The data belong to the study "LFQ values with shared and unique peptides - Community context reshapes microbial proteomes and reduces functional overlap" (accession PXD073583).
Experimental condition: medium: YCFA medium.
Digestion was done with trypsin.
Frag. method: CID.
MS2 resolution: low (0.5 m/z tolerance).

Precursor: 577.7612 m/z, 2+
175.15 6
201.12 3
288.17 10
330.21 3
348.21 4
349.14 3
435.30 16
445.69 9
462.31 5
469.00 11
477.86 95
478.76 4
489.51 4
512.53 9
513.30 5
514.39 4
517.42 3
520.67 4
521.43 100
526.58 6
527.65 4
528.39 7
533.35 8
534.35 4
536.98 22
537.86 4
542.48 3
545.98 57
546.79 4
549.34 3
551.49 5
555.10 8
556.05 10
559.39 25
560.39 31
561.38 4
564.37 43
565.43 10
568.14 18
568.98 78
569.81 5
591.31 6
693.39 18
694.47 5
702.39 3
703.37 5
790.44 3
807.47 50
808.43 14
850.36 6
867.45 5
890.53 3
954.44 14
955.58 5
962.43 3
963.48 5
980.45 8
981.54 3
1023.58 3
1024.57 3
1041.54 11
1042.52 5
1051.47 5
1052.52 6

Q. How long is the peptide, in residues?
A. 9 residues in total.

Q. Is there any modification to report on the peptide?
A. Yes, the peptide bears oxidation on M3 and oxidation on M7.

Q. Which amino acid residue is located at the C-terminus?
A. R, that is, arginine.

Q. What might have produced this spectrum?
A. ISM[Oxidation]NEEM[Oxidation]IR
Match confidence: confident

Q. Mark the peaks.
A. y1 +R at 175.15; y2 +I at 288.17; y3 +M[Oxidation] at 435.30; y4 +E at 564.37; y5 +E at 693.39; y6 +N at 807.47; y7 +M[Oxidation] at 954.44; y7^2+ at 477.86; y8 +S at 1041.54; y8^2+ at 521.43; b2 +IS at 201.12; b3 +M[Oxidation] at 348.21; b4 +N at 462.31; b5 +E at 591.31; b7 +EM[Oxidation] at 867.45; b8 +I at 980.45; y6-NH3 at 790.44; y7-H2O^2+ at 469.00; b3-H2O at 330.21; b6-H2O at 702.39; b6-NH3 at 703.37; b7-NH3 at 850.36; b8-H2O at 962.43; b8-NH3 at 963.48; prec-H2O^2+ at 568.98; y4 isotope at 565.43; y5 isotope at 694.47; y6 isotope at 808.43; y7 isotope at 955.58; b8 isotope at 981.54; y8 isotope at 1042.52

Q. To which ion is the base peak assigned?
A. The annotation at m/z 521.43 is y8^2+, which stands for the last 8 residues (SMNEEMIR), charge 2+.

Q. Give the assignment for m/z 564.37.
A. m/z 564.37: y4, the last 4 residues (EMIR), charge 1+.

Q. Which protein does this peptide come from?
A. Flotillin (SAMN02745229_00320, A0A1M5QHN4, Butyrivibrio fibrisolvens), residues 95 to 103.

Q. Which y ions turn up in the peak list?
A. y1, y2, y3, y4, y5, y6, y7 and y8.